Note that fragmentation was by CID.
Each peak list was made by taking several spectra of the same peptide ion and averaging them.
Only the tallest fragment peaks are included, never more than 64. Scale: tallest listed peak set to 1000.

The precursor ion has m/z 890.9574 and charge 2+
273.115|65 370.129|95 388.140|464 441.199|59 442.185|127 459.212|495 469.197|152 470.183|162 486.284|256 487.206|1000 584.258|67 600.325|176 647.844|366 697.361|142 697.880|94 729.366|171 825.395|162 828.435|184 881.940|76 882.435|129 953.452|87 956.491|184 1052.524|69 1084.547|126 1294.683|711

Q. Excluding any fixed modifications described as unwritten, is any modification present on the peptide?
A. No modifications to list.

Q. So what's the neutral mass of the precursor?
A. Neutral mass = 2 × (m/z − 1.00728) = 1779.900 Da.

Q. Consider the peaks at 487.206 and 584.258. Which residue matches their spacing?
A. The spacing of 97.052 matches proline (P), whose residue mass is 97.053.

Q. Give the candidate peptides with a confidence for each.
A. SGQDVPLQQVENPIEK
Certainty: 99%

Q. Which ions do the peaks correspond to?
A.
- 273.115: b(3)
- 370.129: b(4)-H2O
- 388.140: b(4)
- 459.212: a(5)
- 469.197: b(5)-H2O
- 470.183: b(5)-NH3
- 486.284: y(4)
- 487.206: b(5)
- 584.258: b(6)
- 600.325: y(5)
- 647.844: y(11)^2
- 729.366: y(6)
- 825.395: b(8)
- 828.435: y(7)
- 881.940: prec-H2O^2
- 882.435: prec-NH3^2
- 953.452: b(9)
- 956.491: y(8)
- 1052.524: b(10)
- 1084.547: y(9)
- 1294.683: y(11)

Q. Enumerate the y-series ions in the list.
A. y4, y5, y6, y7, y8, y9 and y11.

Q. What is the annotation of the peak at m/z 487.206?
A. mz=487.206; ion=b(5); description=the first 5 residues (SGQDV), charge 1+

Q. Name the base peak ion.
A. The peak at m/z 487.206 belongs to b(5), i.e. the first 5 residues (SGQDV), charge 1+.

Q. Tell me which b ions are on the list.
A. b3, b4, b5, b6, b8, b9 and b10.